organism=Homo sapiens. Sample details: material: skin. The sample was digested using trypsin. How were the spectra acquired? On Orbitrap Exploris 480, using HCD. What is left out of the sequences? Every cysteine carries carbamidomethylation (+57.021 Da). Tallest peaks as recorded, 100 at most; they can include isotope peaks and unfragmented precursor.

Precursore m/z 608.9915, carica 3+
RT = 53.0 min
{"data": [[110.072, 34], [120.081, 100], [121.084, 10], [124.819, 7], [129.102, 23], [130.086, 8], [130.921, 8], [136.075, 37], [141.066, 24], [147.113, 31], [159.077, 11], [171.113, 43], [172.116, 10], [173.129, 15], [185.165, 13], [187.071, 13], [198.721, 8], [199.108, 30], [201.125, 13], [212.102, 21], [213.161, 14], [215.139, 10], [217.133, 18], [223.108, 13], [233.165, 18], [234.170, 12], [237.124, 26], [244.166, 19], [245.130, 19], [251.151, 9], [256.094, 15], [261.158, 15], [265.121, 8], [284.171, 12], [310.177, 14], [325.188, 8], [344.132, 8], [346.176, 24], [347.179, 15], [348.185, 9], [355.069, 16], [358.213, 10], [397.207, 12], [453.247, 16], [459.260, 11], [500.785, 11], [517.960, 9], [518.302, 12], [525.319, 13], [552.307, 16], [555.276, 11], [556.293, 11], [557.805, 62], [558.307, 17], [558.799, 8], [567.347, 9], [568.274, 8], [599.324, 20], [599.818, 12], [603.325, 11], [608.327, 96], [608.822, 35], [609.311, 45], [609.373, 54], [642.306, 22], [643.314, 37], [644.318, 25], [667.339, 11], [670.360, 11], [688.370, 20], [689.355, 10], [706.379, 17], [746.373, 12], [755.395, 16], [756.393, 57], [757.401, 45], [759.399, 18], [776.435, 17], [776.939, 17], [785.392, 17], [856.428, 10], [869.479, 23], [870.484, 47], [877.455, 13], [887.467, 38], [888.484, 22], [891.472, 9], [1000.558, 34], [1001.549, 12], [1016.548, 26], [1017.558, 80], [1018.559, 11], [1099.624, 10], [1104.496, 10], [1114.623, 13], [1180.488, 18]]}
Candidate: ASDPNLQVLGAAYIQHK
Probability correct: 0.99
Chemical formula: C81H129N23O25; Share of listed intensity explained: 22%; Cleavages seen: 11 of 16; Protein: Plakophilin-3 (PKP3, Q9Y446); Organism: Homo sapiens; Precursor neutral mass: 1823.953 Da; Peptide ends: one end was not made by the enzyme
Fragment assignments: 147.113 y_1; 284.171 y_2; 525.319 y_4; 688.370 y_5; 759.399 y_6; 887.467 y_8; 1000.558 y_9; 500.785 y_9++; 1099.624 y_10; 776.435 y_14++; 517.960 y_14+++; 877.455 y_16++; 159.077 b_2; 129.102 y_1-H2O; 130.086 y_1-NH3; 141.066 b_2-H2O; 256.094 b_3-H2O; 603.325 p-NH3+++; 325.188 int PNL; 453.247 int PNLQ; 110.072 imm H; 136.075 imm Y; 776.939 y_14++ 13C